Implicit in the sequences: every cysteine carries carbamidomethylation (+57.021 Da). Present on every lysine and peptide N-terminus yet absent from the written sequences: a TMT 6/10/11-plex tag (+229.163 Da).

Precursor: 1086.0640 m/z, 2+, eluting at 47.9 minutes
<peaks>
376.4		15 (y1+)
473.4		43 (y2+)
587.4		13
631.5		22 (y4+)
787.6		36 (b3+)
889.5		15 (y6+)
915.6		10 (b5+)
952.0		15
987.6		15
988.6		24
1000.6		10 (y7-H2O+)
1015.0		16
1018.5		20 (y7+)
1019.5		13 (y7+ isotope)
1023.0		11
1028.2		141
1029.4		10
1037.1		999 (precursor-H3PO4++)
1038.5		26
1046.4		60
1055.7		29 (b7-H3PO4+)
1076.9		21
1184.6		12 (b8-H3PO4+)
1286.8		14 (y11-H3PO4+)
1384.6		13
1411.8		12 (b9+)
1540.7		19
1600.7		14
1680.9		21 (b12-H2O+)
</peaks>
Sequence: KAEGAGT(+79.97)EEEGTPK (prob. 99%)
Modified residues: phosphorylation on T7
Elemental formula: C81[13C]12H155N19[15N]3O34P
Calculated mass: 2170.1127 Da
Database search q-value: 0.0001
Protein: Brain acid soluble protein 1 (Basp1, Q91XV3)
Location: 25-38
Protein's organism: Mus musculus

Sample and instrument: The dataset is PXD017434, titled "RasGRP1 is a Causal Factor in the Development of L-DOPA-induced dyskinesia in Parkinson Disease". The sample material stems from Mus musculus. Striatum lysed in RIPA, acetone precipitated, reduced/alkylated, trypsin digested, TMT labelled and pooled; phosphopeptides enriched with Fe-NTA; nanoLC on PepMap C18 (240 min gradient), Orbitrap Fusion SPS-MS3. Recorded for this sample: material: striatum; treatment: L-DOPA; extract: phosphopeptide enrichment (Fe-NTA). Digestion was done with trypsin. The mass spectrometer used was Orbitrap Fusion, with CID as the fragmentation method. Expect fragment mass errors of up to 0.5 m/z.